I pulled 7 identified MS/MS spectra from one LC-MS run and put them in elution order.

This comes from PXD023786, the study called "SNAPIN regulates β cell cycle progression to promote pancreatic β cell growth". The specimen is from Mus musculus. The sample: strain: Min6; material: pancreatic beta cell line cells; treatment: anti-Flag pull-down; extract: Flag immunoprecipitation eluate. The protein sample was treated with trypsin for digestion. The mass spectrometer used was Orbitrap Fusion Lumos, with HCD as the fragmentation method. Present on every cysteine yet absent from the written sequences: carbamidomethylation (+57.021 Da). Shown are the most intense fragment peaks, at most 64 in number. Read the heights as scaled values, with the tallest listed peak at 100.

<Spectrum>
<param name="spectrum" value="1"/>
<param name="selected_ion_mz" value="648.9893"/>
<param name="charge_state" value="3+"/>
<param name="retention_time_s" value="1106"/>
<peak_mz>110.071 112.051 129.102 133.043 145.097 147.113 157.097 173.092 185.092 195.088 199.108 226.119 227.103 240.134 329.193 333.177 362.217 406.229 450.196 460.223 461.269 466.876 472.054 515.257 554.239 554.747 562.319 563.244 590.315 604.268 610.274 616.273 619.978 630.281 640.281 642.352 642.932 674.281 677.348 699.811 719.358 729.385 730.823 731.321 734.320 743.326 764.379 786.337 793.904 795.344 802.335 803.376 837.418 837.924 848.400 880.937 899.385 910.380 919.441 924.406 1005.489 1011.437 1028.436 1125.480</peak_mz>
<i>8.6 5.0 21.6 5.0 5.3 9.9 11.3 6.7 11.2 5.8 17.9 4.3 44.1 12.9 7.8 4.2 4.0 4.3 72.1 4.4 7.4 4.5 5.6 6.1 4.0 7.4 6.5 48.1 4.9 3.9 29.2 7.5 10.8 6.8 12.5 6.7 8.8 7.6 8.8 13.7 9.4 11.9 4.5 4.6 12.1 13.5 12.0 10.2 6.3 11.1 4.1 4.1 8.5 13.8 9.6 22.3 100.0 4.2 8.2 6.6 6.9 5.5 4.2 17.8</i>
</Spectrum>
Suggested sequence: SPSSESSPQHPTPPTRPR (fairly high, 90%)
Ion assignments: 110.07 immonium H, 157.10 a2, 185.09 b2, 362.22 y6^2, 461.27 y8^2, 619.98 y17^3, 642.35 y11^2, 699.81 b14-H2O^2, 729.39 y13^2, 793.90 y14^2, 837.42 y15^2, 837.92 y15^2 M+1, 880.94 y16^2

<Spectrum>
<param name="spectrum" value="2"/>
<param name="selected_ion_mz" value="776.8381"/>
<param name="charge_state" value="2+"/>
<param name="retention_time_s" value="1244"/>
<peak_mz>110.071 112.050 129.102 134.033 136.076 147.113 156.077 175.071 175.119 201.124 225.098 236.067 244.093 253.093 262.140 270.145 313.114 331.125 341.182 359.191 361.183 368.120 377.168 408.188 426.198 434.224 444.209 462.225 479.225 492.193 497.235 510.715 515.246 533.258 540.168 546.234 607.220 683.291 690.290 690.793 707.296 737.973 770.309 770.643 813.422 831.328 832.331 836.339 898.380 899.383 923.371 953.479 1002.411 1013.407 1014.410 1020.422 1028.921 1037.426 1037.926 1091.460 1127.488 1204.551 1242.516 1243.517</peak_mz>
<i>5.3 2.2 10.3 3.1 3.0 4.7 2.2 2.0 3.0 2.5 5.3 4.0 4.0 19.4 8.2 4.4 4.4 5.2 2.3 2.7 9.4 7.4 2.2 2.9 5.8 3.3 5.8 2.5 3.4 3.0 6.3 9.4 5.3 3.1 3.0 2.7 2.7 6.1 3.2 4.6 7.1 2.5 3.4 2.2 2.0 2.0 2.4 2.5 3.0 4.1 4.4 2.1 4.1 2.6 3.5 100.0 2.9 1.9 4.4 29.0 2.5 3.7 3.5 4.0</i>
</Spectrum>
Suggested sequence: SSSSLAPSEGSSDGER (high, 99%)
Ion assignments: 175.07 b2, 175.12 y1, 201.12 int(SL), 244.09 b3-H2O, 331.13 b4-H2O, 359.19 int(SSLA), 361.18 y3, 444.21 b5-H2O, 510.72 y10^2, 515.25 b6-H2O, 533.26 b6, 546.23 y11^2, 707.30 y7, 836.34 y8, 923.37 y9, 1002.41 y10-H2O, 1020.42 y10, 1091.46 y11, 1204.55 y12

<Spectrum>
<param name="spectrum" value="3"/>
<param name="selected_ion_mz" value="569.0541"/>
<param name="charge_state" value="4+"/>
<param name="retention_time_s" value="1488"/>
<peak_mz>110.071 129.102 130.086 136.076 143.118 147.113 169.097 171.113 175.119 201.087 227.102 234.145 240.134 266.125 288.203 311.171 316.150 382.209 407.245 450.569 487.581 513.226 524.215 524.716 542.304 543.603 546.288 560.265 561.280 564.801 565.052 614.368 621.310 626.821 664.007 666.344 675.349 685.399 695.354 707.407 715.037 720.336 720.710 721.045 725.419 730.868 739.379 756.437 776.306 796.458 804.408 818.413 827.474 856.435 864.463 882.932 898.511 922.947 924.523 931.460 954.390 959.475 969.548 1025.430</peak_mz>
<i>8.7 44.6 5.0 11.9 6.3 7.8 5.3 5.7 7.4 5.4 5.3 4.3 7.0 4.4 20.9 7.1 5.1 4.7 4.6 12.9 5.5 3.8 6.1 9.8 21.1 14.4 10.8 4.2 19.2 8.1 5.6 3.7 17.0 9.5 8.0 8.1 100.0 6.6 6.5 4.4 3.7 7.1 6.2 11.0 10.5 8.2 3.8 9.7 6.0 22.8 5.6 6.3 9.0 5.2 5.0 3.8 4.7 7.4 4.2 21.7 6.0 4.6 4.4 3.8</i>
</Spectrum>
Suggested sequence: LGIKPESAQPHRPTTNPNTSK (high, 99%)
Ion assignments: 110.07 immonium H, 129.10 y1-H2O, 130.09 y1-NH3, 143.12 a2, 147.11 y1, 171.11 b2, 227.10 int(PE), 234.15 y2, 450.57 y12^3, 513.23 int(PESAQ), 546.29 y5, 564.80 p-NH3^4, 565.05 p-NH3^4 M+1, 621.31 y17^3, 626.82 y11^2, 664.01 y18^3, 666.34 y12-H2O^2, 675.35 y12^2, 707.41 b7-H2O, 720.71 y20^3, 721.05 y20^3 M+1, 725.42 b7, 730.87 y13-NH3^2, 739.38 y13^2, 796.46 b8, 818.41 y15^2, 864.46 b16^2, 882.93 y16^2, 922.95 y17-NH3^2, 924.52 b9, 931.46 y17^2, 959.48 y9

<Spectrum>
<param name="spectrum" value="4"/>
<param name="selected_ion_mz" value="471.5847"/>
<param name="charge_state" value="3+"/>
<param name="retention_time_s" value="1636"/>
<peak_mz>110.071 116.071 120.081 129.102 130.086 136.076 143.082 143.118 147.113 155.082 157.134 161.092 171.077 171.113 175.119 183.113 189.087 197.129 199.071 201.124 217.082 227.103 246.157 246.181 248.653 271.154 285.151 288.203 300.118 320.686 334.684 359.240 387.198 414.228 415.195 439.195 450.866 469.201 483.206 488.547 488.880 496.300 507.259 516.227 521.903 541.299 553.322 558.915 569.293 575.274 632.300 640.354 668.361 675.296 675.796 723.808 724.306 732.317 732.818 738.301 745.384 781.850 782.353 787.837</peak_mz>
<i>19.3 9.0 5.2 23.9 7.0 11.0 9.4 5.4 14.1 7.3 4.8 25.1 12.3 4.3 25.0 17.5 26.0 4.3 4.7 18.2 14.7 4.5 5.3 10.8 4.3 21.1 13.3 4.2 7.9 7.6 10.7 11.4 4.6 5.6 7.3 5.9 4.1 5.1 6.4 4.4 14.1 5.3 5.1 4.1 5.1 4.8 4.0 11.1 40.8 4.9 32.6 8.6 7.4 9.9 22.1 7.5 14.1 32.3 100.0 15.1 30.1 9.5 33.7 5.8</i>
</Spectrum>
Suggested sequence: FRQHVLGTSPDR (high, 99%)
Ion assignments: 110.07 immonium H, 120.08 immonium F, 175.12 y1, 285.15 b4^2, 300.12 int(SPD), 334.68 b5^2, 387.20 y3, 414.23 b3-H2O, 541.30 a4, 569.29 b4, 575.27 y5, 632.30 y6, 668.36 b5, 745.38 y7

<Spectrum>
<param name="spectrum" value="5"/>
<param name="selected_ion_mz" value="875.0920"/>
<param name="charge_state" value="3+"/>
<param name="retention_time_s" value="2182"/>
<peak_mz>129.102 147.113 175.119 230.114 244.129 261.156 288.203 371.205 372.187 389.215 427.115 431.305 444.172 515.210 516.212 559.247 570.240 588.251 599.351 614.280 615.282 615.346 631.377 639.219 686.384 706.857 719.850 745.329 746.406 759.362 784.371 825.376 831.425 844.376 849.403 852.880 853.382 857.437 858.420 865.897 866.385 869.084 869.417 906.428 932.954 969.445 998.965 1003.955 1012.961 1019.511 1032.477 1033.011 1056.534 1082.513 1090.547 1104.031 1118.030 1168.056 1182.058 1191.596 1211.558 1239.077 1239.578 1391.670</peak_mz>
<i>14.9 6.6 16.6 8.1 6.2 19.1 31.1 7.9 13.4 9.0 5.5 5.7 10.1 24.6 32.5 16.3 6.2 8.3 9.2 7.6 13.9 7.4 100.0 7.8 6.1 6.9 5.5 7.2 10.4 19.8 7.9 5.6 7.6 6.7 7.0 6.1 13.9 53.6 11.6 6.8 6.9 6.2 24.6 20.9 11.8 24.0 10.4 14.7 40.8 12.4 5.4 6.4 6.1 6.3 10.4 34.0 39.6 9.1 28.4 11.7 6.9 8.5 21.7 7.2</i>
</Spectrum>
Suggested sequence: TGREDSLPPEEAREPSGESPIQNK (high, 99%)
Ion assignments: 129.10 y1-H2O, 147.11 y1, 244.13 y2-NH3, 261.16 y2, 371.21 y3-H2O, 372.19 y3-NH3, 389.22 y3, 559.25 b5, 599.35 y5, 686.38 y6, 706.86 y13^2, 719.85 b13^2, 759.36 b7, 784.37 b14^2, 869.08 p-H2O^3, 869.42 p-NH3^3, 932.95 y17^2, 969.45 b18^2, 1003.96 b19-H2O^2, 1012.96 b19^2, 1033.01 y19^2, 1056.53 y10, 1082.51 b10, 1118.03 b21^2, 1182.06 b22^2, 1211.56 b11, 1239.08 b23^2, 1239.58 b23^2 M+1

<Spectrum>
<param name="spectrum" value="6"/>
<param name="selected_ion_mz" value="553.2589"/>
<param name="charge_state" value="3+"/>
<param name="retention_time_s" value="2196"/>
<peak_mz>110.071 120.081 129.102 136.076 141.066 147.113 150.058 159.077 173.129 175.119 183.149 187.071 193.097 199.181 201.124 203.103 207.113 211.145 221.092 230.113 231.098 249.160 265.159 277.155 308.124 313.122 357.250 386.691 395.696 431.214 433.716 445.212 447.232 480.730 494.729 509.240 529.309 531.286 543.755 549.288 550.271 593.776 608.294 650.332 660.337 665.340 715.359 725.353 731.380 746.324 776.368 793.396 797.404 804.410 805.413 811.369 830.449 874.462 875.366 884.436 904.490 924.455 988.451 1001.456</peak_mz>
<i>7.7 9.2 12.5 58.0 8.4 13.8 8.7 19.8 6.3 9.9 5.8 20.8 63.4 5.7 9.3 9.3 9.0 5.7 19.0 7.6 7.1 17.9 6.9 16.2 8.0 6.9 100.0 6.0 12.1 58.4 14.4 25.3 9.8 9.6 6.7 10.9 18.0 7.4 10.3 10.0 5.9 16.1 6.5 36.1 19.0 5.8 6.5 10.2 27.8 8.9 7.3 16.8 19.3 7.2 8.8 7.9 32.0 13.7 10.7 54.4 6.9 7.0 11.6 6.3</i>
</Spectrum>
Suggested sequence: GEAGQNLLETM[Oxidation]AHDR (fairly high, 90%)
Ion assignments: 110.07 immonium H, 159.08 a2, 175.12 y1, 187.07 b2, 230.11 a3, 494.73 y8^2, 608.29 y10^2, 746.32 y6, 811.37 y7-CH4SO, 875.37 y7, 924.46 y8-CH4SO, 988.45 y8

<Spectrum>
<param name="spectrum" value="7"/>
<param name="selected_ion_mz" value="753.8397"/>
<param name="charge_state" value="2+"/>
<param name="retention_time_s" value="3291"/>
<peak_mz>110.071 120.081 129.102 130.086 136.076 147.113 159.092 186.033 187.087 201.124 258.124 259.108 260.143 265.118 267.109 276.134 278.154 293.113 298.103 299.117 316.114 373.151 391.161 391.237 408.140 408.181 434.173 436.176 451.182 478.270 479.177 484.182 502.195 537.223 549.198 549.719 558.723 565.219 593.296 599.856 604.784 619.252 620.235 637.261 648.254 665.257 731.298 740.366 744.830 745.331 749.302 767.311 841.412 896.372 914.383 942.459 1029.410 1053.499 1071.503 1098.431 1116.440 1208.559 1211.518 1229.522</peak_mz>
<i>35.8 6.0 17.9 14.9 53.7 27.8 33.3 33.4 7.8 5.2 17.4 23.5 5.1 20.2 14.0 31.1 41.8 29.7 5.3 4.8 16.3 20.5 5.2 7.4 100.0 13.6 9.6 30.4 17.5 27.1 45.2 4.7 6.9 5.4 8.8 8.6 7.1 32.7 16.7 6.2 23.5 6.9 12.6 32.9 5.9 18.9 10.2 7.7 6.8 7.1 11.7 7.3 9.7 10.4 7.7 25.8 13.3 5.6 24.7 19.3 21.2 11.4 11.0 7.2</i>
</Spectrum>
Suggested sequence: DQDDEDRELIMK (fairly high, 90%)
Ion assignments: 129.10 y1-H2O, 130.09 y1-NH3, 147.11 y1, 260.14 y2-H2O, 278.15 y2, 391.24 y3, 549.72 b9-H2O^2, 558.72 b9^2, 744.83 p-H2O^2, 745.33 p-NH3^2, 1098.43 b9-H2O, 1116.44 b9, 1211.52 b10-H2O, 1229.52 b10